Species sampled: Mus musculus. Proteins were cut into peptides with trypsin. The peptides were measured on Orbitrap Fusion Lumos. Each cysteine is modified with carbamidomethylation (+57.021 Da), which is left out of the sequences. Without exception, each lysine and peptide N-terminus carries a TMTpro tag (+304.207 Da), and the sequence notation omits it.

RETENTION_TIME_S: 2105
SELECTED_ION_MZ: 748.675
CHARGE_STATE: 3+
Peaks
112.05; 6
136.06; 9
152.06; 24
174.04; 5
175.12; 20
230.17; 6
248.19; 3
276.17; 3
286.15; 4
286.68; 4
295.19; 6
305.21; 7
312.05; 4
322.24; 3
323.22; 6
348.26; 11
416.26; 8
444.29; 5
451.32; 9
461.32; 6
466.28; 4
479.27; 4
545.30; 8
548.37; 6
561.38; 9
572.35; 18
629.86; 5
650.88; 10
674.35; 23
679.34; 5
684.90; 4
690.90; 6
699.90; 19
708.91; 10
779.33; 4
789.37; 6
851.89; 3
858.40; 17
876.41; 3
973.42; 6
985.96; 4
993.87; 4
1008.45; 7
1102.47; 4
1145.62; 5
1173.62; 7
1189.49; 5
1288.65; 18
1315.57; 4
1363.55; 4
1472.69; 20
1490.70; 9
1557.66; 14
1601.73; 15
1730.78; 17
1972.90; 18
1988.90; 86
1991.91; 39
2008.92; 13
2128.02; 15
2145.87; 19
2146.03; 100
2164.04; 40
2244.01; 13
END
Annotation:
  175.12 y1 +R
  416.26 y3 +LQ
  545.30 y4 +E
  674.35 y5 +E
  789.37 y6 +D
  461.32 b1 +R
  295.19 b2++ +Q
  479.27 b6++
  1173.62 b8 +SE
  1288.65 b9 +D
  286.15 y2-NH3
  858.40 y7-H3PO4
  973.42 y8-H3PO4
  1102.47 y9-H3PO4
  1189.49 y10-H3PO4
  1363.55 y12-H3PO4
  1557.66 y14-H3PO4
  779.33 y14-H3PO4++
  572.35 b2-NH3
  286.68 b2-NH3++
  679.34 b10-H3PO4++
  1472.69 b11-H3PO4
  1601.73 b12-H3PO4
  1730.78 b13-H3PO4
  561.38 a2
  1145.62 a8
  2244.01 p
  305.21 tag ion
Candidates, best first:
#1 RQPPSSSEDS[Phospho]DEELQR: firm
Share of listed intensity explained: 34%; Measured neutral mass: 2243.003 Da; Residues whose order the peaks leave open: P3-S6, S7-E8, L14-Q15